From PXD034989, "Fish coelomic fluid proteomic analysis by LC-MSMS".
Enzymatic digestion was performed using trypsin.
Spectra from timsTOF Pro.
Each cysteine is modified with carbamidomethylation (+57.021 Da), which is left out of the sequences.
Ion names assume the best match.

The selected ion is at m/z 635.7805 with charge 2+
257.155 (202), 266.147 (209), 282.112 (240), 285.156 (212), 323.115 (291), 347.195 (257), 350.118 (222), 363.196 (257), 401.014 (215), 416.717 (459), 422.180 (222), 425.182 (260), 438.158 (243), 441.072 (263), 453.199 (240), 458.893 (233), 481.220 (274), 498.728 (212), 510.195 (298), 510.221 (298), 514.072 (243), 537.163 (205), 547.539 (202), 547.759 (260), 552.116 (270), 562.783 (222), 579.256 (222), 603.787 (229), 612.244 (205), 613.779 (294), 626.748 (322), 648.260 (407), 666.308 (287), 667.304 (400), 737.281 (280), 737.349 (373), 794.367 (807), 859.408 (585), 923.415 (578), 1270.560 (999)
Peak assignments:
y(4)	510.221
y(6)	666.308
y(7)	737.349
y(8)	794.367
y(9)	923.415
y(9)-CH4SO	859.408
y(9)-H2O²⁺	453.199
precursor-CH4SO²⁺	603.787
precursor	1270.560
internal GAGV	285.156
ID: LSM[Oxidation]EGAGVM[Oxidation]SEK
Probability: 90%
Mods: oxidation on M3 and oxidation on M9 | Elemental formula: C50H87N13O21S2 | Calculated monoisotopic mass: 1269.5581 Da | Share of listed intensity explained: 37% | Bond coverage: 5 of 11 | Residues the ladder does not order: L1-M3, G7-V8, M9-K12